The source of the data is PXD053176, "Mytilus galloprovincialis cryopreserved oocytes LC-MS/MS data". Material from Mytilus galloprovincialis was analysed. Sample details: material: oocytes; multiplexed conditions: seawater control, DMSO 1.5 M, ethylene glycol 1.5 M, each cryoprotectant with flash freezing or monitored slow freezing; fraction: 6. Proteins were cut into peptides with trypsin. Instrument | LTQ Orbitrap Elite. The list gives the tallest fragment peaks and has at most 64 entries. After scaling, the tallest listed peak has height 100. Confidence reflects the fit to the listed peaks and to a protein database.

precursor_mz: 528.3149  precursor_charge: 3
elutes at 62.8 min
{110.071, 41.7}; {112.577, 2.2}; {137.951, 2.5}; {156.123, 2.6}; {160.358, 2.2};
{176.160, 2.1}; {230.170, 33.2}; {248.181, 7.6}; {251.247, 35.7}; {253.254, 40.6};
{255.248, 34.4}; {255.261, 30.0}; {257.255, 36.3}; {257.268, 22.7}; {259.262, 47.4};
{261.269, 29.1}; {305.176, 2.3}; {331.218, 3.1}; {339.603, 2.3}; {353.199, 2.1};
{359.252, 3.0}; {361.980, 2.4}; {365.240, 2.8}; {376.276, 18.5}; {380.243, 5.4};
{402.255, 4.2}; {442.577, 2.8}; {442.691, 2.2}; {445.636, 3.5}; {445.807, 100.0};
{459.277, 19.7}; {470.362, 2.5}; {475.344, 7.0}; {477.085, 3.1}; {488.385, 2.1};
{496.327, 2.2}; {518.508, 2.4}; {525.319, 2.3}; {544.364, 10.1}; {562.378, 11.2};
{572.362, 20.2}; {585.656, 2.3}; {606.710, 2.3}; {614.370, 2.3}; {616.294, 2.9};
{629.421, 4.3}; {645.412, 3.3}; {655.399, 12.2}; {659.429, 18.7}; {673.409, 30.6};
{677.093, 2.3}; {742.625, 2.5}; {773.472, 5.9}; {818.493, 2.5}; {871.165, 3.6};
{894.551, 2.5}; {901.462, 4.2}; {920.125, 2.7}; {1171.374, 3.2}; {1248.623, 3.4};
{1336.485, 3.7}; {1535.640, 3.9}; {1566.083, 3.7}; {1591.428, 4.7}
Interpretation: [+229.1629]-TAGITHNPSVK[+229.1629]
Assignment confidence: very strong
Runners-up: none in contention
Modifications: a TMT 6/10/11-plex tag on the N-terminus and a TMT 6/10/11-plex tag on K11
Theoretical neutral mass: 1581.9244 Da
Mass error: -1.0 ppm
Intensity explained: 33%
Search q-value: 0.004
Organism: Mytilus galloprovincialis
Observed mass: 1581.923 Da
Residues whose order the peaks leave open: none
Ion assignments: y1 +K[+229.1629] = 376.276; y2 +V = 475.344; y3 +S = 562.378; y4 +P = 659.429; y5 +N = 773.472; b1 +[+229.1629]-T = 331.218; b2 +A = 402.255; b3 +G = 459.277; b4 +I = 572.362; b5 +T = 673.409; y1-17 = 359.252; y3-18 = 544.364; b5-18 = 655.399; a5 = 645.412; imm H = 110.071; intact tag = 230.170